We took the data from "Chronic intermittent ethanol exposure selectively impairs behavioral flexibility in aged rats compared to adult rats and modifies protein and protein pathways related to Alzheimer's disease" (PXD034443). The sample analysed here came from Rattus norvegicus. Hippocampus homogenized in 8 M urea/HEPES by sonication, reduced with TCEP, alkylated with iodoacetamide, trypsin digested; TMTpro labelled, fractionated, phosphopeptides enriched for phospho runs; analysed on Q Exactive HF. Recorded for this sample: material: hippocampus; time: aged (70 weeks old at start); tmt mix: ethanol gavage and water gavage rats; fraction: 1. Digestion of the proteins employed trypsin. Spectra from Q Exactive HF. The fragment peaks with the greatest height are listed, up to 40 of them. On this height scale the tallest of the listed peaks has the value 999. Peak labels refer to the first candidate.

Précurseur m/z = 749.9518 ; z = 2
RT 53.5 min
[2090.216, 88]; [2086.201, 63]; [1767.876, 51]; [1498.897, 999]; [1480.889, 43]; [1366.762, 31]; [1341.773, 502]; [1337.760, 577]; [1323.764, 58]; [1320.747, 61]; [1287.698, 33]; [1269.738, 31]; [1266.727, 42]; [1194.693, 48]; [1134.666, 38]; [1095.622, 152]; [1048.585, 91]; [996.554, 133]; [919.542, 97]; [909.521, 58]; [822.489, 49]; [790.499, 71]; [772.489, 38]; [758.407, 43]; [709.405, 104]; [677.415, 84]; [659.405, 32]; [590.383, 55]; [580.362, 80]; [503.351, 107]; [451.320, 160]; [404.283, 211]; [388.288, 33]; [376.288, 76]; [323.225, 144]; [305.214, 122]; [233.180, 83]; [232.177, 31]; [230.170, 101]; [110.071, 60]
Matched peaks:
305.214	whole tag
376.288	a(1)
404.283	b(1)
451.320	y(1)
503.351	b(2)
580.362	y(2)
590.383	b(3)
659.405	b(4)-H2O
677.415	b(4)
709.405	y(3)
772.489	b(5)-H2O
790.499	b(5)
822.489	y(4)
909.521	y(5)
919.542	b(6)
996.554	y(6)
1048.585	b(7)
1095.622	y(7)
1498.897	p
Leading candidate: (+304.21)-VVSSIEQ(+0.98)K(+304.21) (confidence 99%)
Modified residues: a TMTpro tag on the N-terminus, deamidation on Q7 and a TMTpro tag on K8
Monoisotopic mass: 1497.8900 Da
Share of listed intensity explained: 56%
Bond coverage: 7 of 7
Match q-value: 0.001
Protein: 14-3-3 protein zeta/delta (Ywhaz, P63102)
Measured neutral mass: 1497.889 Da
Residues whose order the peaks leave open: none